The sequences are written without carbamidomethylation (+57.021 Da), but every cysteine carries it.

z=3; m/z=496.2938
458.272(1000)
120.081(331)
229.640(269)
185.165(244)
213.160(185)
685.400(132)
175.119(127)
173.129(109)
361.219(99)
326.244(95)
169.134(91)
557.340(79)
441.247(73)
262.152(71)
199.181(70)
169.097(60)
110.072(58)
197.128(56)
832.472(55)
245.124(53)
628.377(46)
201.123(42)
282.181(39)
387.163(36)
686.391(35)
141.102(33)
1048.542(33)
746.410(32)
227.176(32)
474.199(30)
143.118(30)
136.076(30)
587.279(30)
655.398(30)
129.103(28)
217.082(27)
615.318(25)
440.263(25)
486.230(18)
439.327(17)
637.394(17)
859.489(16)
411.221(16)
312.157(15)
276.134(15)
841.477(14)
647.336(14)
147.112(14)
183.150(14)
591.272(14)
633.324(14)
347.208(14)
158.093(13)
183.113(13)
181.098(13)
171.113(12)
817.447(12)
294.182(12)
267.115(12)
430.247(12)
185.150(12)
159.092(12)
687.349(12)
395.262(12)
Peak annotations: y1 = 175.12 | y2 = 262.15 | y3 = 361.22 | y4 = 458.27 | y4^2 = 229.64 | y5 = 557.34 | y6 = 628.38 | y7 = 685.40 | y8 = 832.47 | y10 = 1048.54 | b2 = 213.16 | b3 = 326.24 | b4 = 439.33 | b6 = 655.40 | b8 = 859.49 | y1-NH3 = 158.09 | y2-NH3 = 245.12 | y4-H2O = 440.26 | y4-NH3 = 441.25 | b6-H2O = 637.39 | b8-H2O = 841.48 | a2 = 185.17 | internal AV-CO = 143.12 | internal VP-CO = 169.13 | internal AV = 171.11 | internal LS-CO = 173.13 | internal LS-H2O = 183.11 | internal VP = 197.13 | internal II-CO = 199.18 | internal LS = 201.12 | internal SE = 217.08 | internal II = 227.18 | internal FGA = 276.13 | immonium F = 120.08
Best match: VIILSEFGAVPVSR (prob. 0.99)
Modifications: none
Intensity explained: 84%
Backbone bonds with an ion: 11 of 13
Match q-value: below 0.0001
From protein: Type I phosphodiesterase/nucleotide pyrophosphatase family protein (MXAN_4303, Q1D4E5)
Position in protein: 234-247
Measured neutral mass: 1485.860 Da
Order not shown by the fragments: V1-I2, S5-E6

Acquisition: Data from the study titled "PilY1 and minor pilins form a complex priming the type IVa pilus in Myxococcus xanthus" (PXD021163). Sample from Myxococcus xanthus DK 1622. Sample details: strain: DK1622 derivative. Digestion of the proteins employed trypsin. Which instrument? Q Exactive.